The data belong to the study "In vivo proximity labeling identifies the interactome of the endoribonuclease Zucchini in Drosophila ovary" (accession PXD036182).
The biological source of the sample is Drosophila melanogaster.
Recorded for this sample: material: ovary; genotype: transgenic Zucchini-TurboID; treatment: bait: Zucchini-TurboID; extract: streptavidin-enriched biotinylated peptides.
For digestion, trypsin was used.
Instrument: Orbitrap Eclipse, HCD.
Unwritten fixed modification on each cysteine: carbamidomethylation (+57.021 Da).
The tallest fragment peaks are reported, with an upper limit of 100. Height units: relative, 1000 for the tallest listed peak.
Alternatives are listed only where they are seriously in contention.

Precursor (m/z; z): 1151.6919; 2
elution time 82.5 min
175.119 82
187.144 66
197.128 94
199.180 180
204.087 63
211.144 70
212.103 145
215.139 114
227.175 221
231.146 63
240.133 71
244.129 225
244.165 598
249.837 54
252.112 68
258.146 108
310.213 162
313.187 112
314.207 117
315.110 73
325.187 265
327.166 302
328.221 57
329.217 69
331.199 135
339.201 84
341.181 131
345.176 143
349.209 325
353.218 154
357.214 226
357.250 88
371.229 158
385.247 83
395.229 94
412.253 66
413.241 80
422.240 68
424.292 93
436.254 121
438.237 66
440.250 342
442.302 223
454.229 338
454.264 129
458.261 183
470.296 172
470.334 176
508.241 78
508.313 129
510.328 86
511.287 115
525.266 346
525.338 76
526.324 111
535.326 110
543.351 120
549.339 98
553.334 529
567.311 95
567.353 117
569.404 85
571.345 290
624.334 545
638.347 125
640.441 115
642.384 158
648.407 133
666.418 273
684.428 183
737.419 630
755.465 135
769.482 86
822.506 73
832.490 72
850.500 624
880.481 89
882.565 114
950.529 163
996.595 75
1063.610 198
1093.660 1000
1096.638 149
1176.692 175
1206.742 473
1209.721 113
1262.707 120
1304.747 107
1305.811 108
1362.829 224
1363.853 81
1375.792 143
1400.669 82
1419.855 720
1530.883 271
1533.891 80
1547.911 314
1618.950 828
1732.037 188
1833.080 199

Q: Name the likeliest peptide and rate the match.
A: LLSGVTIAQGGVLPNIQ[Deamidated]AVLLPK
Estimated confidence: high

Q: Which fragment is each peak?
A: {"1093.660": "y10", "1618.950": "y16", "1419.855": "y14", "244.165": "y2", "624.334": "internal PNIQ[Deamidated]AV", "553.334": "b6-H2O", "1206.742": "y11", "525.266": "internal PNIQ[Deamidated]A", "454.229": "internal PNIQ[Deamidated]", "1547.911": "y15", "571.345": "b6", "666.418": "b7-H2O", "1530.883": "y15-NH3", "325.187": "internal LPN", "357.214": "internal LSGV", "244.129": "internal SGV", "1362.829": "y13", "442.302": "a5", "227.175": "b2", "1732.037": "y17", "684.428": "b7", "199.180": "a2", "470.334": "y4", "470.296": "b5", "310.213": "internal VLP", "371.229": "b4", "353.218": "b4-H2O", "1096.638": "b12", "212.103": "internal PN", "345.176": "internal SGVT", "755.465": "b8", "543.351": "a6", "314.207": "b3", "640.441": "y6", "215.139": "internal TI", "882.565": "y8", "1209.721": "b13", "313.187": "internal IAQ", "258.146": "internal LSG", "1305.811": "y12", "197.128": "internal TI-H2O", "357.250": "y3", "769.482": "y7", "569.404": "y5", "385.247": "internal VTIA", "1533.891": "b16", "413.241": "internal IQ[Deamidated]AV", "240.133": "internal LSG-H2O", "211.144": "internal LP", "187.144": "internal TI-CO"}

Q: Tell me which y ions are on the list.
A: y2, y3, y4, y5, y6, y7, y8, y10, y11, y12, y13, y14, y15, y16 and y17.

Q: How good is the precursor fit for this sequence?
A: +0.9 ppm, based on a calculated m/z of 1151.6909.